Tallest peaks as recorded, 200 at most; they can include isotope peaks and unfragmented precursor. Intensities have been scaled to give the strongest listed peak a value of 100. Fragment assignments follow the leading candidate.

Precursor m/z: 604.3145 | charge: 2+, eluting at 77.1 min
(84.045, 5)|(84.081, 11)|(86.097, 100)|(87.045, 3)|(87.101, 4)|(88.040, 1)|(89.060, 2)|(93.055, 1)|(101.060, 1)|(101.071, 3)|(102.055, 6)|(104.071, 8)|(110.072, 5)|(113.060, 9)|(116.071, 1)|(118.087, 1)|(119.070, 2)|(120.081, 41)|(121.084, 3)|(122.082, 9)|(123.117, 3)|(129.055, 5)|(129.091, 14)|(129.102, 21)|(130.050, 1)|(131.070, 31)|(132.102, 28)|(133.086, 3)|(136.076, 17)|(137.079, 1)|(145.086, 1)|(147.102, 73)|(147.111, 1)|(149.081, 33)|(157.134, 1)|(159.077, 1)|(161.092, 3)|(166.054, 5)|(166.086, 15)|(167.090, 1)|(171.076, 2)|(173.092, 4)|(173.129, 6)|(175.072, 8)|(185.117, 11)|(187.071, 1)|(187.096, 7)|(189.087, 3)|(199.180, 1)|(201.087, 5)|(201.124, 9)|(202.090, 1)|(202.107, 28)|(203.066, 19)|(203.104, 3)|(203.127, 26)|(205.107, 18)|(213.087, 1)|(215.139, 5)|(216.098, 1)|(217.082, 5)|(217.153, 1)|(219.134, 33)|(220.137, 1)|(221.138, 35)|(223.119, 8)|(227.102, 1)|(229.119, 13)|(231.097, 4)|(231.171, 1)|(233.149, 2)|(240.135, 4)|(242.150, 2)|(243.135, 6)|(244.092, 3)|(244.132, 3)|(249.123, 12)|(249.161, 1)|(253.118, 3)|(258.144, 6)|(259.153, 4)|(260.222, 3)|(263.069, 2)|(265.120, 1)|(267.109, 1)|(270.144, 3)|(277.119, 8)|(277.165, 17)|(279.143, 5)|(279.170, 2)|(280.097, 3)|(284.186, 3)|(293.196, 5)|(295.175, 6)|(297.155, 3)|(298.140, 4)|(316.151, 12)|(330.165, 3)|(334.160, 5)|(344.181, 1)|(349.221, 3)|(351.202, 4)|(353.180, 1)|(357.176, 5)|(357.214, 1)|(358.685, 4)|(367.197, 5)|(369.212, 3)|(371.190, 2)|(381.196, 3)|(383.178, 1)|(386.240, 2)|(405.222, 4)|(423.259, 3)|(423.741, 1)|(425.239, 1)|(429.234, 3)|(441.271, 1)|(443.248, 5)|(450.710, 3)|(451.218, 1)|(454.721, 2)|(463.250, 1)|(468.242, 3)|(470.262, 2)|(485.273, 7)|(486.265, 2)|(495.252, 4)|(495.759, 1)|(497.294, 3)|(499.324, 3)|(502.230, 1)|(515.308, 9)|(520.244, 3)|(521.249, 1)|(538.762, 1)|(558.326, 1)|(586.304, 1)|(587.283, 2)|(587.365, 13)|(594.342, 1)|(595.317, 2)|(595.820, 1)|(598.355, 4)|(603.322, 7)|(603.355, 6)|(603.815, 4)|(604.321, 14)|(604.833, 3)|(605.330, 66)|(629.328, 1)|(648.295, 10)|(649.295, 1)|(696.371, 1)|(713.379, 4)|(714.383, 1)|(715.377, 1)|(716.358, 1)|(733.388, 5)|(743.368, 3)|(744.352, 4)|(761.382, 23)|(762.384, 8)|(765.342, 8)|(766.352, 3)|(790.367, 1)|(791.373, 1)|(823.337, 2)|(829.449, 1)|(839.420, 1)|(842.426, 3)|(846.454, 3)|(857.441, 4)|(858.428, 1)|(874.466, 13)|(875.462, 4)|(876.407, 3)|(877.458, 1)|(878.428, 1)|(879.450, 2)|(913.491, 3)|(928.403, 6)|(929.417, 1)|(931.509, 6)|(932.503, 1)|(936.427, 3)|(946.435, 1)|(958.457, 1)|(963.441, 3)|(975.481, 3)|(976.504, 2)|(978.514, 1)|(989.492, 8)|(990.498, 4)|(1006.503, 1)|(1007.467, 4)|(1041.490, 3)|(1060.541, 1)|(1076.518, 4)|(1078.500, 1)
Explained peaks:
86.097  imm(L/I)
120.081  imm(F)
219.134  y2
132.102  y1
761.382  b6
874.466  b7
316.151  y3-H2O
249.123  a2
84.081  imm(K-NH3)
648.295  b5
201.124  y2-H2O
762.384  b6 isotope
989.492  b8
277.119  b2
485.273  int. KDQI
102.055  imm(E)
931.509  y8
334.160  y3
733.388  a6
357.176  int. DQI
84.045  imm(E-H2O)
875.462  b7 isotope
990.498  b8 isotope
495.252  b8^2+
744.352  b6-NH3
87.101  imm(L/I) isotope
1076.518  b9
857.441  b7-NH3
101.071  imm(Q)
743.368  b6-H2O
429.234  y4-H2O
520.244  b4
381.196  b6^2+
913.491  y8-H2O
121.084  imm(F) isotope
470.262  int. DQII
649.295  b5 isotope
220.137  y2 isotope
521.249  b4 isotope
88.040  imm(D)
538.762  b9^2+
502.230  b4-H2O
1060.541  y9
Ranked matches:
  FEKDQIIDSL	0.99
Modified residues: none | Molecular formula: C54H86N12O19 | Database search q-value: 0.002 | Protein: SCY1-like protein 2 (SCYL2, Q6P3W7)

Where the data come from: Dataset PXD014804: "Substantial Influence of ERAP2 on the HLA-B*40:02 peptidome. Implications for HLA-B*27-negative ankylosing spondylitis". The sample originates from Homo sapiens. Sample conditions: strain: HMy2.C1R transfected with HLA-B*40:02; material: B lymphoblastoid cells; extract: HLA class I-bound peptides (W6/32 immunoaffinity, acid elution). These peptides were analyzed without prior protease digestion. The mass spectrometer used was Q Exactive, with HCD as the fragmentation method.